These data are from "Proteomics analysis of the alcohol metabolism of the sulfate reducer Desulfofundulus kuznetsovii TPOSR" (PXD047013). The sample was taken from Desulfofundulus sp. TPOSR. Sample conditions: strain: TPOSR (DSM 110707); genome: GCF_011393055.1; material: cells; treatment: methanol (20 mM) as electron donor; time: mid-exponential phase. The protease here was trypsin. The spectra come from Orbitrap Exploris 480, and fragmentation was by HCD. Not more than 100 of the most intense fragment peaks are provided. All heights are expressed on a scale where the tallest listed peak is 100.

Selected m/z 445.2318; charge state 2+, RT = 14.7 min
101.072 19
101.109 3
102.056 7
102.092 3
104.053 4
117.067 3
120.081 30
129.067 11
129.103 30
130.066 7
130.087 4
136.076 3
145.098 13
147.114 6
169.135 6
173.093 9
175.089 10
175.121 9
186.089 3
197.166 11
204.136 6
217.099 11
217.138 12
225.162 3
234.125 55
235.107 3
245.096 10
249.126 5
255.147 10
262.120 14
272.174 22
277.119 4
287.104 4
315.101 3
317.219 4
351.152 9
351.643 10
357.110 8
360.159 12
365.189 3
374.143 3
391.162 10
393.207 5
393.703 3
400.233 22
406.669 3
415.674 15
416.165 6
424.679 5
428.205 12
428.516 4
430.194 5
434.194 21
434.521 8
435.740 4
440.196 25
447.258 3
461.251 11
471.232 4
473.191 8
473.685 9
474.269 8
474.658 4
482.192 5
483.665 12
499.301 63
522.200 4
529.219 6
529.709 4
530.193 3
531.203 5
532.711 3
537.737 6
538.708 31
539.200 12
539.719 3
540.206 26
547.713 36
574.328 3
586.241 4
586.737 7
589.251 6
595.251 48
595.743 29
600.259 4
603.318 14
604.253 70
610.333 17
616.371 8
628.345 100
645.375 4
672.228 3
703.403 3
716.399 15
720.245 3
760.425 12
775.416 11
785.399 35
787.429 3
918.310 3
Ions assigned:
- immonium Q, 101.072
- immonium E, 102.056
- immonium F, 120.081
- y1, 175.121
- a2, 234.125
- b2-NH3, 245.096
- y2-NH3, 255.147
- b2, 262.120
- y2, 272.174
- b3, 391.162
- y3, 400.233
- y4, 499.301
- y5-H2O, 610.333
- y5, 628.345
- y6, 775.416
Assignment: NFEVQPR
How sure: 99%
Runners-up: n/a
Chemical formula: C39H60N12O12
Calculated monoisotopic mass: 888.4454 Da
Matched intensity: 33%
Protein: Aldehyde:ferredoxin oxidoreductase (SAMN02745219_01652, A0A1M6G6R8)
Location: 279-285
Observed mass: 888.449 Da